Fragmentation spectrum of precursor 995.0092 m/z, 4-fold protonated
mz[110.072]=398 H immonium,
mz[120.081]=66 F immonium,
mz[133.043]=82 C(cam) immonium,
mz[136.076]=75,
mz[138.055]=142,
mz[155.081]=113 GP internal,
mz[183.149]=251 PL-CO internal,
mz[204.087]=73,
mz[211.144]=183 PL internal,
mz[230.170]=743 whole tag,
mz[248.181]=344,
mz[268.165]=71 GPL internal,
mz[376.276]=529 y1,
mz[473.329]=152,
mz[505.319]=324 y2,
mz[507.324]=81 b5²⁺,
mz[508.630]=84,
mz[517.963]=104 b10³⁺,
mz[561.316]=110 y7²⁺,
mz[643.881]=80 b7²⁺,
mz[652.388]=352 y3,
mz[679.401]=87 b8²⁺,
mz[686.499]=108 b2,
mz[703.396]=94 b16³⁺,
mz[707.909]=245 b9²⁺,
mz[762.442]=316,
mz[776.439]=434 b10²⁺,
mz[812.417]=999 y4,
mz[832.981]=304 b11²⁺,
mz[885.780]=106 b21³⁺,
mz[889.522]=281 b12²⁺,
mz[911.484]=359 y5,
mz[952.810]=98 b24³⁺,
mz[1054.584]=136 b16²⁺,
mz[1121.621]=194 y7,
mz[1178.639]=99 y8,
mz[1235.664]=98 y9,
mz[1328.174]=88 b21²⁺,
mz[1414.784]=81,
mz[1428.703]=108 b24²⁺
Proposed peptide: (tmt)-VK(tmt)PTELC(cam)AGHLIGGTDSC(cam)QGDSGGPLVC(cam)FEK(tmt)
Confidence: very high, 99%
Modified residues: a TMT 6/10/11-plex tag on the N-terminus, a TMT 6/10/11-plex tag on K2, carbamidomethylation on C7, carbamidomethylation on C18, carbamidomethylation on C28 and a TMT 6/10/11-plex tag on K31 | Chemical formula: C162[13C]12H281N42[15N]3O54S3 | Monoisotopic mass: 3976.0101 Da | Error: -0.6 ppm | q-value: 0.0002 | Protein: Plasminogen (PLG, P06868) | Position in protein: 741-771 | Order not shown by the fragments: V1-K2, P3-E5, L6-C7, G13-D16, S17-D21, P25-L26

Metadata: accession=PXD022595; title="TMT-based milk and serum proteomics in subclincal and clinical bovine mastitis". Species of origin: Bos taurus. BCA protein assay; 35 µg protein reduced (DTT), alkylated (IAA), acetone-precipitated, trypsin-digested; TMT sixplex labelling with pooled internal standard; DDA LC-MS/MS on Q Exactive. Experimental condition: material: serum. Digest: trypsin. Instrument = Q Exactive.